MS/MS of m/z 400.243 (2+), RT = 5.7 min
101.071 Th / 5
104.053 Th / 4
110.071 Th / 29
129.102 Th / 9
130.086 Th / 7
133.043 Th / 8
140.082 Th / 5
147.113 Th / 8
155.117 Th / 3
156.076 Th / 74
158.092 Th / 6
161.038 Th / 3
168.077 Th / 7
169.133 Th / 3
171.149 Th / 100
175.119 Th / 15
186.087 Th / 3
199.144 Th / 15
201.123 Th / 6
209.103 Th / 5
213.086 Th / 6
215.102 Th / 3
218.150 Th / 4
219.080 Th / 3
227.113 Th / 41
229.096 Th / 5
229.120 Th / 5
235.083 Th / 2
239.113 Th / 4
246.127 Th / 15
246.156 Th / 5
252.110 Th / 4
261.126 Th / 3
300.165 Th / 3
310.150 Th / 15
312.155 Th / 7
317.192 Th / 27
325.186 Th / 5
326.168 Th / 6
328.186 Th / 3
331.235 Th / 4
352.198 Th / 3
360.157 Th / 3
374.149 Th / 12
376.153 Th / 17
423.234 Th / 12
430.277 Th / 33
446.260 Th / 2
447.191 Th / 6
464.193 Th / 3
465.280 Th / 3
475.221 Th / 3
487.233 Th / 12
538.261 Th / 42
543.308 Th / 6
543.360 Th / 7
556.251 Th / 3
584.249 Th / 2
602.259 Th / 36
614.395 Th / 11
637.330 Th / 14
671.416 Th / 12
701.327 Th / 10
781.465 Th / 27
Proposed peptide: QGALLAAR
Confidence in the match: very strong, 99%
Mods: none
Formula: C34H62N12O10
Calculated monoisotopic mass: 798.4712 Da
Fragment assignments:
- a1, 101.071
- a2, 158.092
- b2-H2O, 168.077
- y1, 175.119
- b2, 186.087
- b3-H2O, 239.113
- y2, 246.156
- y3-NH3, 300.165
- y3, 317.192
- b4-H2O, 352.198
- y4, 430.277
- b5-H2O, 465.280
- y5, 543.360
- y6, 614.395
- y7, 671.416

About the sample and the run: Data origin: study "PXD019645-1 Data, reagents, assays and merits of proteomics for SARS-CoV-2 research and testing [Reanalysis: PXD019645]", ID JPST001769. Peptides were generated by digestion with trypsin. The spectra were recorded on Orbitrap Fusion Lumos.